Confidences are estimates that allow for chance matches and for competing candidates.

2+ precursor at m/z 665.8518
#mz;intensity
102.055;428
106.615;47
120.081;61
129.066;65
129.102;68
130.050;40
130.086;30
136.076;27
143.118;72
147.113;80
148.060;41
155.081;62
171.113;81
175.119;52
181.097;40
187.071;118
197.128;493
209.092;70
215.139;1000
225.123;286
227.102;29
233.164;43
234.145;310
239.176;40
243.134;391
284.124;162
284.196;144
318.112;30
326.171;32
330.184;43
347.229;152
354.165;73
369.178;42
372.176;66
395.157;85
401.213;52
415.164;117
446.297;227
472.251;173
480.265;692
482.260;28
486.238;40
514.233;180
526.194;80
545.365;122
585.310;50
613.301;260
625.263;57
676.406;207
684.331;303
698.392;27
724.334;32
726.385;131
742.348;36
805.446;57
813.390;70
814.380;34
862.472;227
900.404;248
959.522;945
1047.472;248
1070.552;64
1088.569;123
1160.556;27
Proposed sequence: EIEPGEMVVISK
P(correct): 99%
Theoretical neutral mass: 1329.6850 Da | Error: +3.0 ppm | Matched intensity: 69% | Protein: Amidophosphoribosyltransferase (purF, A1B911) | Species: Paracoccus denitrificans | Residues whose order the peaks leave open: E1-I2
Labelled peaks: 147.113 [y1], 234.145 [y2], 347.229 [y3], 446.297 [y4], 545.365 [y5], 676.406 [y6], 805.446 [y7], 862.472 [y8], 959.522 [y9], 480.265 [y9++], 1088.569 [y10], 243.134 [b2], 372.176 [b3], 129.102 [y1-H2O], 130.086 [y1-NH3], 1070.552 [y10-H2O], 225.123 [b2-H2O], 354.165 [b3-H2O], 102.055 [a1], 215.139 [a2], 155.081 [internal-PG], 187.071 [internal-GE], 209.092 [internal-EP-H2O], 227.102 [internal-EP], 284.124 [internal-EPG], 318.112 [internal-GEM], 330.184 [internal-MVV], 415.164 [internal-PGEM], 514.233 [internal-PGEMV], 613.301 [internal-PGEMVV]
Probable second peptide in the scan: GLIFSEPDAPER/2 at m/z 665.84, with 171.113 [b2], 175.119 [y1], 284.196 [b3], 401.213 [y3], 472.251 [y4], 684.331 [y6], 900.404 [y8], 1047.472 [y9], 1160.556 [y10]

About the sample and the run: Sampled organism(s): Paracoccus denitrificans SD1. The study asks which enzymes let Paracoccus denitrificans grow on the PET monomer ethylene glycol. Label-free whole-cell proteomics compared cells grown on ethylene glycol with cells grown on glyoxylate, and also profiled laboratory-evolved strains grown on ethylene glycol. Experimental condition: material: cells. Protease used: trypsin. Acquisition: HCD on Orbitrap Exploris 480.